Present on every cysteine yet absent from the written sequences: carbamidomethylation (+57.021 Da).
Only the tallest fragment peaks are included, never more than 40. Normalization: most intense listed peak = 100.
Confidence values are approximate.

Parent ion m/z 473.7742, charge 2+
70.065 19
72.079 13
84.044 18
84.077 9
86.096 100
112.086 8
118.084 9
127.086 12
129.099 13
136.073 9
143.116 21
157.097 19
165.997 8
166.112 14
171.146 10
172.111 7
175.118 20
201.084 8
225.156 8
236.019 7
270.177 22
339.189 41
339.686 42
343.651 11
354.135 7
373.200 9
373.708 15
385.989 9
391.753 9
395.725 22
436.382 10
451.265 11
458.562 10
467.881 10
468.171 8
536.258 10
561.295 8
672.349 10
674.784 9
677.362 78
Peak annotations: 70.065 (Imm-P), 72.079 (Imm-V), 84.044 (Imm-E-H2O), 86.096 (Imm-L/I), 112.086 (Imm-R-NH3), 157.097 (b2), 175.118 (y1), 270.177 (b3), 339.189 (y5²⁺), 395.725 (y6²⁺), 451.265 (y3), 677.362 (y5)
Likeliest peptide: GVLPEYIR
Reliability: very likely, 90%
PTMs: none
Mass error: +5.8 ppm
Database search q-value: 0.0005
Source protein: Membrane-associated Zn-dependent protease (HFX_1952, I3R5Y8)
Location: 25-32
Protein's organism: Haloferax mediterranei
Precursor neutral mass: 945.534 Da
Order not fixed by the main ion series: G1-V2, P4-E5, Y6-I7

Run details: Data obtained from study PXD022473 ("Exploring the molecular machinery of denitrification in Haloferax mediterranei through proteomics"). Sampled organism(s): Haloferax mediterranei ATCC 33500. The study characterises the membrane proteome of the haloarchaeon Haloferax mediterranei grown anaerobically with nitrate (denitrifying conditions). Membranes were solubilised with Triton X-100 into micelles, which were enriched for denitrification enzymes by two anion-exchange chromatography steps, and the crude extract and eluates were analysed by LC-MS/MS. The digest was prepared with trypsin. Frag. method: CID.